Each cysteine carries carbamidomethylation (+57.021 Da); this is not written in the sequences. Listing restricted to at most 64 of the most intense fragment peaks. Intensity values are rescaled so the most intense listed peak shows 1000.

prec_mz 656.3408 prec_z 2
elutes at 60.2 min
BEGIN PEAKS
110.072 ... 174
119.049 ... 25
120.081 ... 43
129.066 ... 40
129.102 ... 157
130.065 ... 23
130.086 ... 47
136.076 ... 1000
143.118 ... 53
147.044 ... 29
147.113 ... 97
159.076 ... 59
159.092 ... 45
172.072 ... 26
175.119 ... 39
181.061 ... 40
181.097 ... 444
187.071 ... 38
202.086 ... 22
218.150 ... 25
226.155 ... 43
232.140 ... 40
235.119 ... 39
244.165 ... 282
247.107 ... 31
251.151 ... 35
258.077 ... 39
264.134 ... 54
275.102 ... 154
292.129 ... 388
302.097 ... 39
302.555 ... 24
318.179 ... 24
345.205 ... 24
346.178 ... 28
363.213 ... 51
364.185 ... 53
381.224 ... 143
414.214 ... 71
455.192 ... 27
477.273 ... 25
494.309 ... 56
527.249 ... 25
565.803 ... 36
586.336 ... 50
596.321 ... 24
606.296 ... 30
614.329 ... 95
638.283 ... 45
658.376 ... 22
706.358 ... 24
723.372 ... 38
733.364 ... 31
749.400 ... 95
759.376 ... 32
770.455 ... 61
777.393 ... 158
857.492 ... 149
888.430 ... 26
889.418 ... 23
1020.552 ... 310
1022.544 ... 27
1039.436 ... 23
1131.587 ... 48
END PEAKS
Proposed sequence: YQYSLYLHPK (near certain)
Chemical formula: C64H90N14O16; Calculated monoisotopic mass: 1310.6659 Da; Mass error: +0.9 ppm; Intensity explained: 66%; Bond coverage: 7 of 9; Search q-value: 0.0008; Source protein: Apolipophorin (GEV33_014302, A0A8J6LD42); Position in protein: 2116-2125; Neutral mass: 1310.667 Da; Stretches of unproven order: Y1-Q2, L5-Y6
Peak labels: 110.072 = immonium H, 129.102 = y1-H2O, 130.086 = y1-NH3, 136.076 = immonium Y, 147.113 = y1, 226.155 = y2-H2O, 235.119 = internal HP, 244.165 = y2, 251.151 = internal LH, 264.134 = a2, 275.102 = b2-NH3, 292.129 = b2, 346.178 = internal YSL-H2O, 363.213 = y3-H2O, 364.185 = internal YSL, 381.224 = y3, 414.214 = internal YLH, 455.192 = b3, 477.273 = internal SLYL, 494.309 = y4, 527.249 = internal YSLY, 565.803 = y9-H2O²⁺, 638.283 = b5-NH3, 770.455 = y6, 857.492 = y7, 1020.552 = y8, 1131.587 = y9-NH3

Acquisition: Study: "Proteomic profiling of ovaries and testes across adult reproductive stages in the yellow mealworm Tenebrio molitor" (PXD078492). Source organism: Tenebrio molitor. Experimental condition: material: ovary; time: 1 days post-eclosion. Enzyme used for proteolysis: trypsin. Data were collected with HCD fragmentation on Q Exactive HF.